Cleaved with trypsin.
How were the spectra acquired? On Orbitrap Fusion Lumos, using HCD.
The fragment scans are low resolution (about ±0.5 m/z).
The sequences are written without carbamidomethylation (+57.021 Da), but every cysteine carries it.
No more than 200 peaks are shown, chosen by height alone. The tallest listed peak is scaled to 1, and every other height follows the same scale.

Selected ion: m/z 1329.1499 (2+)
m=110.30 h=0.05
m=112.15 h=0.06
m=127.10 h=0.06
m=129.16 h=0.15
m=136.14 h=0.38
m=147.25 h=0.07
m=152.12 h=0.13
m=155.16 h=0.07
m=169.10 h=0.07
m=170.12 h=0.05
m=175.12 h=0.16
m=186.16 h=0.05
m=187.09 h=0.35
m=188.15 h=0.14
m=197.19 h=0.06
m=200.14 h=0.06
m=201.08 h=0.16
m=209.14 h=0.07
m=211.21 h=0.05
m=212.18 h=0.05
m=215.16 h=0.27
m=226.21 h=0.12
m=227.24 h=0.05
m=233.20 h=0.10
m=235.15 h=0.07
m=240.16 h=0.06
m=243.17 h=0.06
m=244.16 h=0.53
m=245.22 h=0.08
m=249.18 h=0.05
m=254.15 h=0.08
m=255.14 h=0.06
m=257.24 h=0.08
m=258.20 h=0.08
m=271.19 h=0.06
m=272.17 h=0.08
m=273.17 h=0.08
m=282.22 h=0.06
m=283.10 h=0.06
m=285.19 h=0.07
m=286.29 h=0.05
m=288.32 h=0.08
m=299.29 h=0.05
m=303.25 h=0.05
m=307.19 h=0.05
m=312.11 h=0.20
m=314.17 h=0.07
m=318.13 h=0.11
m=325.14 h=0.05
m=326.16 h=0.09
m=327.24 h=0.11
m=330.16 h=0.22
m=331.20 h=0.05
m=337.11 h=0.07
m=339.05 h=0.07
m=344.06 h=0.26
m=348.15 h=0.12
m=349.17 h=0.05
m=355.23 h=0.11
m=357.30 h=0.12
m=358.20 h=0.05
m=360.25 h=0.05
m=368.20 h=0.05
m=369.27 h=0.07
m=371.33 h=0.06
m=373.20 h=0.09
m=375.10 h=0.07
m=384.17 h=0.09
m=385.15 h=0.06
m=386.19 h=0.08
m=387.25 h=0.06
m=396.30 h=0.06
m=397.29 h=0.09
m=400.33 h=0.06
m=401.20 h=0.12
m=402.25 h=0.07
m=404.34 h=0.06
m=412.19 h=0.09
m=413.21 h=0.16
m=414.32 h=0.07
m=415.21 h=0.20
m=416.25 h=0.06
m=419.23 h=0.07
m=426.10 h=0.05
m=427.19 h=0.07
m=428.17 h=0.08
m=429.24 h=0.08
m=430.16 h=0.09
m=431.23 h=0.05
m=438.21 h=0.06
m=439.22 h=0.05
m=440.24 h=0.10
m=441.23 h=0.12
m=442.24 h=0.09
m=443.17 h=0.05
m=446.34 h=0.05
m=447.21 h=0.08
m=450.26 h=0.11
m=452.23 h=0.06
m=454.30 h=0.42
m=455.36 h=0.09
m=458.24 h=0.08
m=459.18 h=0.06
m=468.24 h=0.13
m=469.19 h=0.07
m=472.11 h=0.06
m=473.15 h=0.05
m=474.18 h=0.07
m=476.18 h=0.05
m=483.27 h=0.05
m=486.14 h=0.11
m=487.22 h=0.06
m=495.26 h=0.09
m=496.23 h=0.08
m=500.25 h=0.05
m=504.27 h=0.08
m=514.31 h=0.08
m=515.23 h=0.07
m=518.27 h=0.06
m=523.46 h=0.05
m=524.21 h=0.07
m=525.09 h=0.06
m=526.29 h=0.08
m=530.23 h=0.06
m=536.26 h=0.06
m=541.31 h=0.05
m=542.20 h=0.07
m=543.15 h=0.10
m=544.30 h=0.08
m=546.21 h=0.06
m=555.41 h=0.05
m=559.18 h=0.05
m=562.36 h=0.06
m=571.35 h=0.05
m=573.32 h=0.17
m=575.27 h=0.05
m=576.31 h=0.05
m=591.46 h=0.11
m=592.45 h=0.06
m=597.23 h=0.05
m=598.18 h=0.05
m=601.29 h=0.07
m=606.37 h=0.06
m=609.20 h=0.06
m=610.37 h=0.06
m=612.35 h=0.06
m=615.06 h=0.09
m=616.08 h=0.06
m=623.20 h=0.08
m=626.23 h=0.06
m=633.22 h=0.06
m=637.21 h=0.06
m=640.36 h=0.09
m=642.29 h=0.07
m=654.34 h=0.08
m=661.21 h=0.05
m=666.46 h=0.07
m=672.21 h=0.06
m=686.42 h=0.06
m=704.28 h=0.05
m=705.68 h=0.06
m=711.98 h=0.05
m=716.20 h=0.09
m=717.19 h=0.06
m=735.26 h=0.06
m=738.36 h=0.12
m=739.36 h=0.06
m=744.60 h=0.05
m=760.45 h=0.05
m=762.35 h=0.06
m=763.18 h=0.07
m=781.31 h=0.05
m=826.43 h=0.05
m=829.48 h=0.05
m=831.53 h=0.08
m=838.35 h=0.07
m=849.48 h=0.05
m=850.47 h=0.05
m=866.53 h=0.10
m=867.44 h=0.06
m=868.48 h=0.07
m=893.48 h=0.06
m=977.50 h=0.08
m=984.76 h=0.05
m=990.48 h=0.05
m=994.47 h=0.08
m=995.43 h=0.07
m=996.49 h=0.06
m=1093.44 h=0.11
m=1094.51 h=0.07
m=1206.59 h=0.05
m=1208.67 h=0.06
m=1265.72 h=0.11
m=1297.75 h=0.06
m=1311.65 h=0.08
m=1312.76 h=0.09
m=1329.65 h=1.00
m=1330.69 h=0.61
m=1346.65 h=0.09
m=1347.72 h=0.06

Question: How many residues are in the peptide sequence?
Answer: Number of residues: 24.

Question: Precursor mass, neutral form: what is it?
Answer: Using (m/z − 1.00728) × 2, the mass is 2656.285 Da.

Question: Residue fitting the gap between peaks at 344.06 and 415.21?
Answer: The two peaks differ by 71.15; this matches alanine (A), residue mass 71.04.

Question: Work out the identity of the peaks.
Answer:
Imm-Y: 136.14
a2: 187.09
b2: 215.16
y2: 244.16
b3-H2O: 326.16
b3: 344.06
y3: 357.30
b4: 415.21
b4 M+1: 416.25
y4: 454.30
y4 M+1: 455.36
a5: 458.24
b5-H2O: 468.24
y5-H2O: 573.32
b7-H2O: 654.34
y6: 738.36
y6 M+1: 739.36
y7-NH3: 849.48
y7: 866.53
y7 M+1: 867.44
y8: 994.47

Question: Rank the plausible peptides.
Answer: TIEAAEGPYGEEGM[Oxidation]IVQQFHPLPK - almost certain, 99%